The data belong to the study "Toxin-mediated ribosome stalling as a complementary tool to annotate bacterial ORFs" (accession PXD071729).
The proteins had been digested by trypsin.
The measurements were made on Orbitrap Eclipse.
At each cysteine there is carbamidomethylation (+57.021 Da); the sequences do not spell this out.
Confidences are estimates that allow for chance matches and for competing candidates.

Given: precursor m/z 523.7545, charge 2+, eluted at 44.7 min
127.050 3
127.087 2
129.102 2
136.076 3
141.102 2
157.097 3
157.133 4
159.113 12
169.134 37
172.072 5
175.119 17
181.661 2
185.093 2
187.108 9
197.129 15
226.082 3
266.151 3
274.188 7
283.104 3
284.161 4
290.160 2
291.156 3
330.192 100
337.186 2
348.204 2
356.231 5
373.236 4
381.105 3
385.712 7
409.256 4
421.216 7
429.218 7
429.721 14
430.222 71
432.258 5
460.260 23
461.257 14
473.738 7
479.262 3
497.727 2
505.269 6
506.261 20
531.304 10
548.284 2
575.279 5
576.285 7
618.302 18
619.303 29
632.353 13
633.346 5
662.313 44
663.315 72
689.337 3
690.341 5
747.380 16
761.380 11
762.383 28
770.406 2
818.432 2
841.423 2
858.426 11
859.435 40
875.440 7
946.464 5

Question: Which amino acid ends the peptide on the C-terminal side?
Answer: Residue: arginine (R).

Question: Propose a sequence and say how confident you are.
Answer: GNQDTAWVR
Match probability: 0.99
Could also be: nothing close

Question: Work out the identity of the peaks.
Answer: b2 = 172.072, y1 = 175.119, y2 = 274.188, b3-NH3 = 283.104, y7-H2O 2+ = 429.218, y4 = 531.304, y5 = 632.353, y6 = 747.380, y7 = 875.440
Looks chimeric with: VSPVSDGLDR/2 at m/z 522.77, with b2 = 187.108, b3 = 284.161, y5 = 575.279, y6 = 662.313, y7 = 761.380